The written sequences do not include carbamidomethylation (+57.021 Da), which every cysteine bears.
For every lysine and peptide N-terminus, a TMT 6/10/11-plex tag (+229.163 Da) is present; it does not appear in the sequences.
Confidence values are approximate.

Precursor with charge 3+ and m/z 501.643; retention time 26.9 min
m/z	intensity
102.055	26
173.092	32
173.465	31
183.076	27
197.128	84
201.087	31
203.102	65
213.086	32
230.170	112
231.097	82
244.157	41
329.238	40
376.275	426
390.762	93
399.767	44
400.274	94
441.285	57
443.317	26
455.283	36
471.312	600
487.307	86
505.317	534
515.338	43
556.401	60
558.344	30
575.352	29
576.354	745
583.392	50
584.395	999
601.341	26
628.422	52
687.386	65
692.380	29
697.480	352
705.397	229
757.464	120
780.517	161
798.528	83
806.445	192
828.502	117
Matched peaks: 102.055 = Imm-E | 173.092 = int. EA-CO | 183.076 = int. EA-H2O | 201.087 = int. EA | 203.102 = int. TE-CO | 213.086 = int. TE-H2O | 230.170 = whole tag | 231.097 = int. TE | 244.157 = y2-H2O^2 | 329.238 = b1 | 376.275 = y1 | 400.274 = b2 | 443.317 = a3 | 471.312 = b3 | 487.307 = y2-H2O | 505.317 = y2 | 556.401 = a4 | 558.344 = y3-H2O | 576.354 = y3 | 584.395 = b4 | 687.386 = y4-H2O | 697.480 = b5 | 705.397 = y4 | 780.517 = b6-H2O | 798.528 = b6 | 806.445 = y5
Putative peptide: VAAILTEAEK (0.99)
Modifications: only the fixed ones
Formula: C62[13C]8H121N13[15N]2O20
Calculated monoisotopic mass: 1501.9121 Da
Bond coverage: 9 of 9
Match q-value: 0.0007
Source protein: Profilin (CTHT_0032700, G0S593)
Order not shown by the fragments: none

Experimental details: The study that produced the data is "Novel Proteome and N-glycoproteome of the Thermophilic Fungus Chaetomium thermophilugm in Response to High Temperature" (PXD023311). Origin (species): Thermochaetoides thermophila. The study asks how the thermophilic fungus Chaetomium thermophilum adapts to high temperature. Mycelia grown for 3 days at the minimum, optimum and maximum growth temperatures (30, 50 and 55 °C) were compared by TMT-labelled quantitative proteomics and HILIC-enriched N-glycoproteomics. Sample conditions: strain: CGMCC 3.17990; material: mycelium; medium: CCM medium; time: 3 days growth; temperature: 30, 50 and 55 °C mixed in one TMT set; fraction: 1. Peptides were produced with trypsin as the protease. Run on Q Exactive Plus, fragmented with HCD.